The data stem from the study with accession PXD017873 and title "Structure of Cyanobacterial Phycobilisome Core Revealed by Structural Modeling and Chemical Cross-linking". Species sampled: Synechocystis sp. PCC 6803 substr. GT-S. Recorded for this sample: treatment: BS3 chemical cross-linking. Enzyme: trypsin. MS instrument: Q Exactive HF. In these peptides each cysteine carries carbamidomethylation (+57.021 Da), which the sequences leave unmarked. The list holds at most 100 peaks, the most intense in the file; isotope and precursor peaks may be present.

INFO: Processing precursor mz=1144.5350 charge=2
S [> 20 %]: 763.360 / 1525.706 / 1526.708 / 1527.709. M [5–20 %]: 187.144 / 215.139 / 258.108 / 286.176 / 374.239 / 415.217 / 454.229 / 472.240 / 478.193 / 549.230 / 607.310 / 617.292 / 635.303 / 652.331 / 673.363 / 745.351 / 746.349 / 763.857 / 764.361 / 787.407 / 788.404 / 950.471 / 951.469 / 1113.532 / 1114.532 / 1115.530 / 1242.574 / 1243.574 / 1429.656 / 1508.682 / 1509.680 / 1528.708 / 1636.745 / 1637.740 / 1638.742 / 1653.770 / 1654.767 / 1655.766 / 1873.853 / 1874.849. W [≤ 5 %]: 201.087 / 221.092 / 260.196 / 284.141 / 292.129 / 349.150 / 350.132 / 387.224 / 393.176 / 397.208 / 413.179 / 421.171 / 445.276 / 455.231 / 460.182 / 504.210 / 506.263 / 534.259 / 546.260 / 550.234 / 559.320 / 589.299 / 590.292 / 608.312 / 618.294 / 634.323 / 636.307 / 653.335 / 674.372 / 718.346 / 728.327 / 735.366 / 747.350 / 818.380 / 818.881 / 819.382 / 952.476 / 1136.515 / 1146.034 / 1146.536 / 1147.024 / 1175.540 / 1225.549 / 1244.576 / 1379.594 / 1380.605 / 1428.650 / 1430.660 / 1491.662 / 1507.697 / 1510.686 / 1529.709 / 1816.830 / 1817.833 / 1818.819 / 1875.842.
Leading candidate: TLAEGYQPWEYYNNNANLK
Est. probability: 0.99
Modified residues: none | Calculated monoisotopic mass: 2287.0546 Da | Mass error: +0.4 ppm | Bond coverage: 16 of 18 | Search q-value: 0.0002 | Protein match: Glycogen phosphorylase (glgP, P73511) | Residues: 720-738 | Order not fixed by the main ion series: T1-L2, L18-K19
Marked peaks: 260.196 y2, 374.239 y3, 445.276 y4, 559.320 y5, 673.363 y6, 787.407 y7, 950.471 y8, 1113.532 y9, 1242.574 y10, 1428.650 y11, 1525.706 y12, 1653.770 y13, 1816.830 y14, 1873.853 y15, 215.139 b2, 286.176 b3, 415.217 b4, 472.240 b5, 635.303 b6, 763.360 b7, 1175.540 b10, 1225.549 y10-NH3, 1507.697 y12-H2O, 1508.682 y12-NH3, 1636.745 y13-NH3, 818.380 y13-H2O++, 397.208 b4-H2O, 454.229 b5-H2O, 617.292 b6-H2O, 745.351 b7-H2O, 187.144 a2, 387.224 a4, 607.310 a6, 735.366 a7, 201.087 AE internal, 221.092 GY internal, 258.108 AEG internal, 284.141 PW internal, 292.129 YQ internal, 349.150 GYQ internal, 350.132 EGY internal, 413.179 PWE internal, 421.171 AEGY internal, 478.193 EGYQ internal, 455.231 b5-H2O M+1, 608.312 a6 M+1, 618.294 b6-H2O M+1, 636.307 b6 M+1, 674.372 y6 M+1, 746.349 b7-H2O M+1, 747.350 b7-H2O M+2, 764.361 b7 M+1, 788.404 y7 M+1, 818.881 y13-H2O++ M+1, 819.382 y13-H2O++ M+2, 951.469 y8 M+1, 952.476 y8 M+2, 1114.532 y9 M+1, 1115.530 y9 M+2, 1243.574 y10 M+1, 1244.576 y10 M+2, 1429.656 y11 M+1, 1430.660 y11 M+2, 1509.680 y12-NH3 M+1, 1510.686 y12-NH3 M+2, 1526.708 y12 M+1, 1527.709 y12 M+2, 1528.708 y12 M+3, 1637.740 y13-NH3 M+1, 1638.742 y13-NH3 M+2, 1654.767 y13 M+1, 1655.766 y13 M+2, 1817.833 y14 M+1, 1874.849 y15 M+1, 1875.842 y15 M+2